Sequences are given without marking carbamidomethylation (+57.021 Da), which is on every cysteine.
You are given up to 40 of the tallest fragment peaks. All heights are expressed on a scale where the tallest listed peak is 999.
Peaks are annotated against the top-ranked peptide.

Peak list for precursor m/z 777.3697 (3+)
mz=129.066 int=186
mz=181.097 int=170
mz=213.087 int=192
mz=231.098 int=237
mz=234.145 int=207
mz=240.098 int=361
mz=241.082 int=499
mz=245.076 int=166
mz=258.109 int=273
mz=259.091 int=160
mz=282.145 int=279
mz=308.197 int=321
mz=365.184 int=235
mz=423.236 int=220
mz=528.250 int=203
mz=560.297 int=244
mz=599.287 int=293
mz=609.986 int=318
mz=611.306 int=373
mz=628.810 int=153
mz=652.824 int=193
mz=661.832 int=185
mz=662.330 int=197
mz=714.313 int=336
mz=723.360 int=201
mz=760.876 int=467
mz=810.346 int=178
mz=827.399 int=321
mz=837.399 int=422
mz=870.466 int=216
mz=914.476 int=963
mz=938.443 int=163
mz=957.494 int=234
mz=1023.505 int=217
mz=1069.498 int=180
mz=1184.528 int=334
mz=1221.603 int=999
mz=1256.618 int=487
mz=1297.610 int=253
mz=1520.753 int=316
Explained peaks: [(423.236, "y3 +FTR"), (560.297, "y4 +H"), (723.360, "y5 +Y"), (837.399, "y6 +N"), (1023.505, "y8 +SV"), (1221.603, "y10 +PT"), (611.306, "y10 2+"), (661.832, "y11 2+ +T"), (1520.753, "y13 +PT"), (760.876, "y13 2+"), (914.476, "y16 2+ +PPL"), (259.091, "b2 +EE"), (810.346, "b7"), (652.824, "y11-H2O 2+"), (241.082, "b2-H2O"), (1069.498, "b19-H2O 2+"), (231.098, "a2"), (213.087, "DP internal"), (245.076, "ED internal"), (308.197, "PPL internal"), (662.330, "y11 2+ isotope")]
First choice: EEEDPPLPTTPTSVNYHFTR
Confidence in the match: confident
Mods: none
Molecular formula: C103H152N26O36
Error: +0.4 ppm
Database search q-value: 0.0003
Peptide ends: one end was not made by the enzyme
Order not shown by the fragments: E3-D4, P5-L7, P8-T9, P11-T12, S13-V14, F18-R20

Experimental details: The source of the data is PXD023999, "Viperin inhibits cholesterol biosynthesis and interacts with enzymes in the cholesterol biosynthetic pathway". The sample was prepared from Homo sapiens. Experimental condition: strain: HEK293T; material: cells; genotype: 3x-FLAG-viperin overexpression; treatment: anti-FLAG pull-down; extract: anti-FLAG immunoprecipitation. Protease used: trypsin. Recorded with HCD fragmentation (instrument: Orbitrap Fusion).